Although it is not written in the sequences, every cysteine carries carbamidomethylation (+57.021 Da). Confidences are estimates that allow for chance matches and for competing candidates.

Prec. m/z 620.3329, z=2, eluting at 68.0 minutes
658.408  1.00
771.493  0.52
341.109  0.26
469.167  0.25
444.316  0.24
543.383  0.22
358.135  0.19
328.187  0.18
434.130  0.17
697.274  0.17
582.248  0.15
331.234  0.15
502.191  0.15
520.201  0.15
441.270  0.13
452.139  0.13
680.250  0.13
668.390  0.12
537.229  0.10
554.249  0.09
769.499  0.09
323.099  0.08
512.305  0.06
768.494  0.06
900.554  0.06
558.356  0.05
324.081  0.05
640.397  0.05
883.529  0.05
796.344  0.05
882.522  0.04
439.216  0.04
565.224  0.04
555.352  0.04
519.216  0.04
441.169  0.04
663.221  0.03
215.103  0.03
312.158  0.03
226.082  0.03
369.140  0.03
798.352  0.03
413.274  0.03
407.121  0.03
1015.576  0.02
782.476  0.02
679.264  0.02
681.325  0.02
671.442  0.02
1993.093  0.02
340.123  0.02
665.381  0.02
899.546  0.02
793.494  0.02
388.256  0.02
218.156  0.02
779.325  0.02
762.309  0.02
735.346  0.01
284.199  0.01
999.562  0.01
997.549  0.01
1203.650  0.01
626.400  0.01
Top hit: [Gln->pyro-Glu]-QNDQIDVLLAK
Reliability: 99%
Not ruled out: -
Chemical formula: C54H90N14O19
Matched intensity: 72%
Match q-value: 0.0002
Order not shown by the fragments: Q1-N2, L9-K11
Marked peaks: 331.234 -> y3, 444.316 -> y4, 543.383 -> y5, 658.408 -> y6, 771.493 -> y7, 899.546 -> y8, 226.082 -> b2, 341.109 -> b3, 469.167 -> b4, 582.248 -> b5, 697.274 -> b6, 796.344 -> b7, 640.397 -> y6-H2O, 882.522 -> y8-NH3, 441.270 -> y8-H2O++, 997.549 -> y9-NH3, 323.099 -> b3-H2O, 324.081 -> b3-NH3, 452.139 -> b4-NH3, 565.224 -> b5-NH3, 679.264 -> b6-H2O, 680.250 -> b6-NH3, 779.325 -> b7-NH3, 441.169 -> a4, 215.103 -> internal-DV, 328.187 -> internal-IDV, 358.135 -> internal-NDQ, 883.529 -> y8-NH3 13C

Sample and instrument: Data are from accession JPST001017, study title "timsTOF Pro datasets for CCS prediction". Sampled organism(s): Escherichia coli. Tryptic digest of E. coli proteins, SCX StageTip fractionation, LC-MS/MS on timsTOF Pro with trapped ion mobility. Sample conditions: run type: fraction series; extract: tryptic digest, SCX StageTip fractionation; fraction: SCX fraction 2. The enzyme used for digestion was trypsin. The instrument in this experiment was timsTOF Pro.